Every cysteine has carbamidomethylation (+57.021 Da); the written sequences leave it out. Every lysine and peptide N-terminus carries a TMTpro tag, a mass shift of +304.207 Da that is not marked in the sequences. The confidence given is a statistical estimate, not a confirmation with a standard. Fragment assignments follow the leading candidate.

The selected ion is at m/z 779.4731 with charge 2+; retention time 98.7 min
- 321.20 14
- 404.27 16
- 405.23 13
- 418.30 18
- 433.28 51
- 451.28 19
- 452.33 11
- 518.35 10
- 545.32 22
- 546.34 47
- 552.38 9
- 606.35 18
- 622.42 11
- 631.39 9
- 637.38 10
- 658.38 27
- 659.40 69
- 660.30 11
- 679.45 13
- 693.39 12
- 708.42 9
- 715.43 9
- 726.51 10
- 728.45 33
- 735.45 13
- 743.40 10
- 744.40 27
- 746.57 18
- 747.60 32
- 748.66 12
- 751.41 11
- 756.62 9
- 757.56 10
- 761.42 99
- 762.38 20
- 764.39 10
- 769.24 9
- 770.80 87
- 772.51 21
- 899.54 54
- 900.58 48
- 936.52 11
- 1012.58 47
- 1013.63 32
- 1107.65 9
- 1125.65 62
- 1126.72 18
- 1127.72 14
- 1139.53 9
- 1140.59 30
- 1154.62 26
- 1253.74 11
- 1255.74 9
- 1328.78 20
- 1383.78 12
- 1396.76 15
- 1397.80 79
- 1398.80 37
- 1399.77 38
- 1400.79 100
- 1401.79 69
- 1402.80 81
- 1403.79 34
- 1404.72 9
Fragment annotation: 545.32 y4, 658.38 y5 +L, 899.54 y7 +LQ, 1012.58 y8 +L, 1125.65 y9 +L, 433.28 b1 +Q, 546.34 b2 +L, 659.40 b3 +L, 772.51 b4 +L, 1255.74 b8, 1383.78 b9 +Q, 1107.65 y9-H2O, 518.35 a2, 631.39 a3, 770.80 parent-H2O(2+), 660.30 b3 isotope, 1126.72 y9 isotope
Plausible peptides:
#1 QLLLQLNQQR: 0.99
Modified residues: only the fixed ones
Elemental formula: C62[13C]7H121N19[15N]2O19
Calculated monoisotopic mass: 1556.9323 Da
Precursor mass error: -0.4 ppm
Share of listed intensity explained: 33%
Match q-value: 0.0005

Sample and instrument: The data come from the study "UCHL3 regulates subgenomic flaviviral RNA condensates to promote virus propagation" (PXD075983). This sample is of Homo sapiens origin. Biotin-labelled proteins captured on streptavidin magnetic beads, eluted by boiling, digested, TMT labelled, peptides fractionated; LC-MS/MS on Q Exactive Orbitrap. Recorded for this sample: strain: HEK293; material: streptavidin pulldown of cell lysate; extract: biotinylated proteins (BASU proximity labelling, streptavidin enrichment); mixed conditions: ZIKV sfRNA-BoxB or control RNA motif, Zika virus or mock infection. Cleavage enzyme: trypsin. MS instrument: Q Exactive HF | fragmentation: CID. Fragment tolerance: 0.5 m/z.